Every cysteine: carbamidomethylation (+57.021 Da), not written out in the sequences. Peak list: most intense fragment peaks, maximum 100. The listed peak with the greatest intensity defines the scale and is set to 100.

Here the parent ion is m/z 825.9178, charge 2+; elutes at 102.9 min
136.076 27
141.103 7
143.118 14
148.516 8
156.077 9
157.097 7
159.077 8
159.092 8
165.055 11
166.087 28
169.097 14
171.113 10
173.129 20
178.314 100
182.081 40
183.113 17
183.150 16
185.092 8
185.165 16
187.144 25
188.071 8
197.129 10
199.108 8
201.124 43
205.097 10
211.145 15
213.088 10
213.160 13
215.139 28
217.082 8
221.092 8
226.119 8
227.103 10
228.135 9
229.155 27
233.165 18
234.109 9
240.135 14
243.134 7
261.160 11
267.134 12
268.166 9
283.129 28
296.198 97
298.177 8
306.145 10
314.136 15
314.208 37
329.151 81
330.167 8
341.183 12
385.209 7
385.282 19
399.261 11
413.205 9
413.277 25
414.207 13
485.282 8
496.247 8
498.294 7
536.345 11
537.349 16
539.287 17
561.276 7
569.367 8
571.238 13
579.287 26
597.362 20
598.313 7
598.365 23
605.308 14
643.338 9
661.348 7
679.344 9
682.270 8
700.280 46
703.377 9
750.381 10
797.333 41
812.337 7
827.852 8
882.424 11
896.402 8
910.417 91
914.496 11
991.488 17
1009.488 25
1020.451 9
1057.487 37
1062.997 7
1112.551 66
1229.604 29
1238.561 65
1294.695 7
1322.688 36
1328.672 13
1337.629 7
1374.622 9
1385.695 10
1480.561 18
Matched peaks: y1 +Y at 182.081; y2 +F at 329.151; y4 +PI at 539.287; y10 at 1238.561; y11 +V at 1337.629; b2 +VT at 201.124; b3 +I at 314.208; b4 +V at 413.277; b10 at 1112.551; b11(2+) +P at 605.308; b12 +I at 1322.688; b2-H2O at 183.113; b3-H2O at 296.198; a2 at 173.129; a4 at 385.282; a12 at 1294.695; internal PDK at 341.183; internal PDKDD at 571.238; internal PDKDDE at 700.280; imm Y at 136.076
Candidate: VTIVPDKDDEPIFY (near certain)
Chemical formula: C77H115N15O25 | Theoretical neutral mass: 1649.8189 Da | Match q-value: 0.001 | Organism: Homo sapiens | Observed mass: 1649.821 Da | Specificity: one end was not made by the enzyme | Residues the ladder does not order: V1-T2, P5-E10

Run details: Derived from Homo sapiens. Conditions of this sample: method: Orbitrap Fusion Lumos, chymotrypsin digest, EThcD. The protease here was chymotrypsin. MS/MS fragmentation: HCD.